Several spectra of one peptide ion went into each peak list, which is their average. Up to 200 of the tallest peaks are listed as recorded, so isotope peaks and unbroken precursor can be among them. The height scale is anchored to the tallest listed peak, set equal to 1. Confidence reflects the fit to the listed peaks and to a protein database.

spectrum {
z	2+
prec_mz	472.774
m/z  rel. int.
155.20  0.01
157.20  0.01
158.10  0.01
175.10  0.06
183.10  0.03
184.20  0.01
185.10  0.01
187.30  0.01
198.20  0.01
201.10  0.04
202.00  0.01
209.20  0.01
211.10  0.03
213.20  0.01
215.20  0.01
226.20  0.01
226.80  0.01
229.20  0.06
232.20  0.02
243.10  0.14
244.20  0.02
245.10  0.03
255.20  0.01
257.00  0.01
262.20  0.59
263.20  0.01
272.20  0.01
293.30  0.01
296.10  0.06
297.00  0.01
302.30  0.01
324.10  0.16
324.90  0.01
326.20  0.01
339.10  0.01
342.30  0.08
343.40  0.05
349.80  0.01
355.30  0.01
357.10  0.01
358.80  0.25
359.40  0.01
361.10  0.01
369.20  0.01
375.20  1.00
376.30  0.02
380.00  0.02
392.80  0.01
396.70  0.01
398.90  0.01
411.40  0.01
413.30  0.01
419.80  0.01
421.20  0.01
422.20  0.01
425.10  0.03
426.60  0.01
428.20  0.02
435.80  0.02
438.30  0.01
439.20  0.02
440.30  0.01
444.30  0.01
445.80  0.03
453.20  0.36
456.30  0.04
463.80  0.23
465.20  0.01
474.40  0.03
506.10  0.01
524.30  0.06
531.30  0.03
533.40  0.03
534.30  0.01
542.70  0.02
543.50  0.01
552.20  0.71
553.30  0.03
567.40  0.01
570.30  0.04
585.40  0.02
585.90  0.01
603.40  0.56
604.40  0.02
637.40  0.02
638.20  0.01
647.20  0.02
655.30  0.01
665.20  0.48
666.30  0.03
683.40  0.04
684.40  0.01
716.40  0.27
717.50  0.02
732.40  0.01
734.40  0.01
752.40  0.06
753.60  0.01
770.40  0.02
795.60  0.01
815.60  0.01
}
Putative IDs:
1) EVIEVISR (confidence 98%)
Molecular formula: C41H73N11O14
Monoisotopic mass: 943.5338 Da
Matched intensity: 62%
Source protein: Fatty acid synthase subunit beta (fas1, Q9UUG0)
Location: 1410-1417
Species: Schizosaccharomyces pombe
Order not fixed by the main ion series: E1-V2, E4-V5
Annotated peaks: 175.10 y1, 262.20 y2, 375.20 y3, 603.40 y5, 716.40 y6, 358.80 y6++, 229.20 b2, 342.30 b3, 570.30 b5, 683.40 b6, 245.10 y2-NH3, 456.30 y4-H2O, 211.10 b2-H2O, 324.10 b3-H2O, 453.20 b4-H2O, 752.40 b7-H2O, 201.10 a2, 463.80 prec-H2O++, 376.30 y3 M+1, 604.40 y5 M+1, 684.40 b6 M+1, 717.50 y6 M+1, 753.60 b7-H2O M+1

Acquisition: In terms of species, the sample is from Schizosaccharomyces pombe. Spectra were acquired by CID fragmentation. MS2 resolution: low (0.5 m/z tolerance).